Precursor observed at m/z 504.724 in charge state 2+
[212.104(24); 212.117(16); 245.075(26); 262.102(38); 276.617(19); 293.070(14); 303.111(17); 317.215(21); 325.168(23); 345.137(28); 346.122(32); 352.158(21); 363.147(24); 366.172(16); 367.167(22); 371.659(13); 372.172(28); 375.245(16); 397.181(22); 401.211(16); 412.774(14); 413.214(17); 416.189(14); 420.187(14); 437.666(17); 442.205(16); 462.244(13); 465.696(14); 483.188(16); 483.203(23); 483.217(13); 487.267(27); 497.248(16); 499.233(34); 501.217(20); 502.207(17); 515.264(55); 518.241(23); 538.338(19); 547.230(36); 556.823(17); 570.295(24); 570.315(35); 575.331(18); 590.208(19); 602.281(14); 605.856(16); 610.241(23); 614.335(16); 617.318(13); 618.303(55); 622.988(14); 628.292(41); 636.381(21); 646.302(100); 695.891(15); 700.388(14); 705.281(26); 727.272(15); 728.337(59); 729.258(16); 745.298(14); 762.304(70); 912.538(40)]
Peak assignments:
  262.102 y2
  363.147 y3
  705.281 y7
  762.304 y8
  401.211 b4
  515.264 b6
  646.302 b7
  245.075 y2-NH3
  345.137 y3-H2O
  346.122 y3-NH3
  497.248 b6-H2O
  628.292 b7-H2O
  487.267 a6
  618.303 a7
Candidates, best first:
#1 VFGPGGMTQD 99%
Chemical formula: C43H65N11O15S
Calculated mass: 1007.4382 Da
Intensity explained: 36%
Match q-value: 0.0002
From protein: TonB-dependent outer membrane receptor ChvT (chvT, A0A0H3CCA6)
Residues: 604-613
Cleavage: one end was not made by the enzyme

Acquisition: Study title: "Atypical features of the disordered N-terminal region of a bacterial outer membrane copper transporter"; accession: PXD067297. The sample under study is from Caulobacter vibrioides NA1000. Recorded for this sample: strain: NA1000; medium: PYE. The proteins underwent trypsin digestion. MS instrument: timsTOF Pro.